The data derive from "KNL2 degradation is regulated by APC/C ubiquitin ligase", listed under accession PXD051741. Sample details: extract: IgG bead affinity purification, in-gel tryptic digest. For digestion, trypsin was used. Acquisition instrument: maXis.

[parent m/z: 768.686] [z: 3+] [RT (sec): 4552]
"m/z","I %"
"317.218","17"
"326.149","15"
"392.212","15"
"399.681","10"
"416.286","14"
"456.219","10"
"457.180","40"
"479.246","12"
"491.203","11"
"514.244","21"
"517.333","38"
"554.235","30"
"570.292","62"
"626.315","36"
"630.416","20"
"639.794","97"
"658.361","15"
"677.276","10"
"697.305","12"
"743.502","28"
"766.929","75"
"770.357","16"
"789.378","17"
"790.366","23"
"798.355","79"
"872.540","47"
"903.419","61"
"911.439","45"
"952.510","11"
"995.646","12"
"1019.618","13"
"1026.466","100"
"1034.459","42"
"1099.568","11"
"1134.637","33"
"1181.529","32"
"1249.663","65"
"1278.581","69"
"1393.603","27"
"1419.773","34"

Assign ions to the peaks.
392.212 is y4 | 479.246 is y5 | 626.315 is y6 | 789.378 is y7 | 903.419 is y8 | 1034.459 is y9 | 1181.529 is y10 | 1278.581 is y11 | 639.794 is y11++ | 1393.603 is y12 | 697.305 is y12++ | 457.180 is b4 | 554.235 is b5 | 326.149 is b6++ | 798.355 is b7 | 399.681 is b7++ | 911.439 is b8 | 456.219 is b8++ | 1026.466 is b9 | 770.357 is a7 | 570.292 is PPFID internal

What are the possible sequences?
#1 DHGFPPFIDPFMNYFSSTGK	very strong